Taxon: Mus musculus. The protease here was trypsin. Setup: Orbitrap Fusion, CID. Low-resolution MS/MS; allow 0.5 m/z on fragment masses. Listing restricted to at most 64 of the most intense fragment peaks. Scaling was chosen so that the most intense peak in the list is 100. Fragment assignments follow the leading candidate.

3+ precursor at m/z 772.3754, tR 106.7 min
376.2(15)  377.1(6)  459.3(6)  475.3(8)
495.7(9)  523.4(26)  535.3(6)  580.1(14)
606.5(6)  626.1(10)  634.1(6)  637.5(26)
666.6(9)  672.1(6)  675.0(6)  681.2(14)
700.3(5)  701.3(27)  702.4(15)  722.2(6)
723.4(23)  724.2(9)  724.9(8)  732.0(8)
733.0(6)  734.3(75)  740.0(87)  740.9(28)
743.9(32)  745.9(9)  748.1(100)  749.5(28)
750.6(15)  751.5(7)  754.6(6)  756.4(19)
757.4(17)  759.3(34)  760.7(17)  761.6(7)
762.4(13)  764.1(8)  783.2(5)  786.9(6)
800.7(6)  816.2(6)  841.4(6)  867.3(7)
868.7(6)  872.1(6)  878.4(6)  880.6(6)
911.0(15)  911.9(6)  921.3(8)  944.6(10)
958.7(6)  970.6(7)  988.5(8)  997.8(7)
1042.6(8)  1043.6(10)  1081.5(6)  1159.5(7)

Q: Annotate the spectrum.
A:
376.2 y1
475.3 y2
523.4 b9++
580.1 b10++
637.5 b11++
681.2 b12++
701.3 y4
702.4 y4 M+1
724.2 b13++ or y12-H3PO4++
740.0 precursor-H3PO4+++
759.3 b14-H3PO4++
944.6 y7-H3PO4
988.5 b8
1042.6 y7

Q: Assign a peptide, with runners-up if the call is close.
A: [TMT6plex]-MHGGTGFAGIDSSS[Phospho]PEVK[TMT6plex]
Probability: 0.90
Other contenders: [TMT6plex]-MHGGTGFAGIDSS[Phospho]SPEVK[TMT6plex] (0.05)
Same sequence; the site is what is uncertain.

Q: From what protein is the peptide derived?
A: Poly(rC)-binding protein 1 (Pcbp1, P60335), residues 251 to 268.

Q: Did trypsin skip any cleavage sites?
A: Missed cleavages: none.

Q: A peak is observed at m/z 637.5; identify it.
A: It is b11++ at m/z 637.5: the first 11 residues (MHGGTGFAGID), charge 2+.